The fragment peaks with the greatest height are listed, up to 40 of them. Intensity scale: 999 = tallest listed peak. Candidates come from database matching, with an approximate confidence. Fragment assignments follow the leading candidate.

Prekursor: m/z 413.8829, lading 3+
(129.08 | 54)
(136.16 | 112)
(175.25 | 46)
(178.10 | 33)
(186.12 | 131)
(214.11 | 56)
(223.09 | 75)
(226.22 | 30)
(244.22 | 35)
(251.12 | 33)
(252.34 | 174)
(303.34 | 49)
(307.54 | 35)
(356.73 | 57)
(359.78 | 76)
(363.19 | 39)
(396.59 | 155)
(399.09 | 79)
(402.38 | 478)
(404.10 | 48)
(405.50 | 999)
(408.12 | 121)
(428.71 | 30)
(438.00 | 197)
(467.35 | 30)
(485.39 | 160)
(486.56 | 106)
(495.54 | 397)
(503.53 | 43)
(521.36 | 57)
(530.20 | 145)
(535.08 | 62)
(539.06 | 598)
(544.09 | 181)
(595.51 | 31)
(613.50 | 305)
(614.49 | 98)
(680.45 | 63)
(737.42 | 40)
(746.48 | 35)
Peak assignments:
y9++	539.06
y8++	495.54
y7++	438.00
y4++	252.34
y4-H2O	485.39
y9-H2O++ or y9-NH3++	530.20
precursor-H2O+++	408.12
immonium Y	136.16
a2	223.09
y2	303.34
y1	175.25
b6	737.42
y6	746.48
b2	251.12
Leading candidate: YSDKNESLKR
Assignment confidence: 0.99
Mass error: +1.1 ppm
Bond coverage: 7 of 9
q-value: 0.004
Measured neutral mass: 1238.627 Da

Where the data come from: Organism(s): Magallana gigas. Digest: trypsin. The fragmentation method was CID. The fragment scans are low resolution (about ±0.5 m/z).